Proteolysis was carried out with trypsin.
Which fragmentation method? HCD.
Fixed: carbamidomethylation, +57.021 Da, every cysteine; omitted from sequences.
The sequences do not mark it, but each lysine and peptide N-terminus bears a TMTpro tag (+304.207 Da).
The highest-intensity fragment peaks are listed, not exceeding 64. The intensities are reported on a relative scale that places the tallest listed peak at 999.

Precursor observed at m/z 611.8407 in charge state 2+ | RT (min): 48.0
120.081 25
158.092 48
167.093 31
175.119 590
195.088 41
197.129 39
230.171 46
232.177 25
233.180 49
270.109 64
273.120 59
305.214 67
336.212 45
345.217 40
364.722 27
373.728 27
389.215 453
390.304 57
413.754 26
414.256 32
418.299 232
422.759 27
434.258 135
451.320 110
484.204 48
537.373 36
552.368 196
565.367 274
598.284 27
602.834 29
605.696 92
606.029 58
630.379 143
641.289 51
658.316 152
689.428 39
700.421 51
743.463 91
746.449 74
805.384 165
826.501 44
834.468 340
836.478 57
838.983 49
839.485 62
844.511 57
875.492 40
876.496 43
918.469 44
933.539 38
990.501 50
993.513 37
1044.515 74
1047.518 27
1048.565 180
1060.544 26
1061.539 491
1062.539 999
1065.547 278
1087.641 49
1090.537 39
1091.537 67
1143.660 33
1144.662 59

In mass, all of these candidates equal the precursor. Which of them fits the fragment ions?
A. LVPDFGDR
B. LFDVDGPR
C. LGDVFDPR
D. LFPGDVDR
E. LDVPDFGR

Answer: D
Looking at matched b and y ions, we get 5 for A, 6 for B, 6 for C, 9 for D and 4 for E.

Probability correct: 0.98
What each peak is: 175.119 y1, 389.215 y3, 658.316 y6, 805.384 y7, 418.299 b1, 565.367 b2, 834.468 b5, 933.539 b6, 1048.565 b7, 158.092 y1-NH3, 273.120 y2-NH3, 641.289 y6-NH3, 390.304 a1, 537.373 a2, 602.834 prec-H2O++, 270.109 int(PGD), 484.204 int(PGDVD), 120.081 F immonium, 305.214 whole tag